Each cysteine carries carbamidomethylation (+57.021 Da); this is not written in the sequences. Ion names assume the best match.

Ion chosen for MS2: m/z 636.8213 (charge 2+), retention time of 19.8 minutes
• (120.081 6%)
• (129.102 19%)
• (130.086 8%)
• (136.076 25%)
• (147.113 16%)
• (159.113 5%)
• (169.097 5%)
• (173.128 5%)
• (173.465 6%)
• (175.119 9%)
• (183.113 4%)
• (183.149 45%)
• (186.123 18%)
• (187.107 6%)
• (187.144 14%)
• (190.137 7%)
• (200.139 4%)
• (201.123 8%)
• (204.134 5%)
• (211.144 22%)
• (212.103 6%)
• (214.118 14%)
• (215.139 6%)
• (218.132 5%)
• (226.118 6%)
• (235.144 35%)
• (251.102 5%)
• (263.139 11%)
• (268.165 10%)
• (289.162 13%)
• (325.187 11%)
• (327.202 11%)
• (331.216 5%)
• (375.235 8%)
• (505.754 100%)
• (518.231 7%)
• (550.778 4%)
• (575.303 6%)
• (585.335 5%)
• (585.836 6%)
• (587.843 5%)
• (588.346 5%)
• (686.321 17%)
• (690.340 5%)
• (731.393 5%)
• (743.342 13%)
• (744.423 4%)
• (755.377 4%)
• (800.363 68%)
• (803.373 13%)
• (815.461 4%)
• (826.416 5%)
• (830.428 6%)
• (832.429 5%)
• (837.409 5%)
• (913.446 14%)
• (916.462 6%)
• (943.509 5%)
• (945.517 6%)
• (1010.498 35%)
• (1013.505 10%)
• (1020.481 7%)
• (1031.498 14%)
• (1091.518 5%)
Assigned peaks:
* 175.119 = y1
* 289.162 = y3
* 518.231 = y6
* 686.321 = y8
* 743.342 = y9
* 800.363 = y10
* 913.446 = y11
* 1010.498 = y12
* 505.754 = y12(2+)
* 263.139 = b2
* 235.144 = a2
* 169.097 = int. PA
* 183.149 = int. PL-CO
* 211.144 = int. PL
* 212.103 = int. GGP
* 226.118 = int. GPA
* 268.165 = int. PLG
* 325.187 = int. PLGG
* 136.076 = imm Y
Proposed sequence: YVPLGGPAGGDGGR, almost certain
Modified residues: none; Chemical formula: C55H85N17O18; Theoretical neutral mass: 1271.6258 Da; Precursor error: +1.7 ppm; Explained intensity: 58%; Cleavages seen: 8 of 13; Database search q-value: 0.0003; Observed mass: 1271.628 Da

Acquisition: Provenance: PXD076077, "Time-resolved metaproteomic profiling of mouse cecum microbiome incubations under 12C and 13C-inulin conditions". Digestion protease: trypsin. The fragmentation method was HCD, and the measurements were made on Orbitrap Fusion.